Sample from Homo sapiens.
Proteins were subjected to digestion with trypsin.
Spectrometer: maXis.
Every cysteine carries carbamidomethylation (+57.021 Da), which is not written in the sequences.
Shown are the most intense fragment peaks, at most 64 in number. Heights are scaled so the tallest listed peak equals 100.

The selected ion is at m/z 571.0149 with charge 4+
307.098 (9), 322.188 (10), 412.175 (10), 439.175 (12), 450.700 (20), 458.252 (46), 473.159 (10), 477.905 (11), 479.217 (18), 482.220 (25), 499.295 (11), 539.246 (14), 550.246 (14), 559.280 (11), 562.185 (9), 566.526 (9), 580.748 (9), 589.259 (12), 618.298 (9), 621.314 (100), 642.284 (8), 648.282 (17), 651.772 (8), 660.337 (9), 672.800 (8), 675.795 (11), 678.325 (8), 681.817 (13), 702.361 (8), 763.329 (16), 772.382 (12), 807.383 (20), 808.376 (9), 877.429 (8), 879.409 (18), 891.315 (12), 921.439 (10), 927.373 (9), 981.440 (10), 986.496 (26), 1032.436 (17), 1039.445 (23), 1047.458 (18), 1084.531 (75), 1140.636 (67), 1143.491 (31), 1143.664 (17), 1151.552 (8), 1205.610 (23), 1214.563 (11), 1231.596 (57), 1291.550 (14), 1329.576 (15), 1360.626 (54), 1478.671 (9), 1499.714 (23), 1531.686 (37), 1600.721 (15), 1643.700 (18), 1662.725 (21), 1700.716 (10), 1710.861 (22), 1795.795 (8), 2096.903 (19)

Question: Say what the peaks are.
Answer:
621.314: y(4)+
1084.531: b(9)+
1231.596: b(10)+
1360.626: b(11)+
458.252: y(3)+
1531.686: b(13)+
482.220: b(4)+
807.383: y(6)+
2096.903: y(16)+
1643.700: b(14)-NH3+
1032.436: y(8)-H2O+
648.282: y(10)-NH3++
1214.563: b(10)-NH3+
322.188: b(3)+
921.439: y(7)+

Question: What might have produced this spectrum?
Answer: AIHCPRPHDFENGEYWPR - almost certain, 99%

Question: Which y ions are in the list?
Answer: y3, y4, y6, y7 and y16.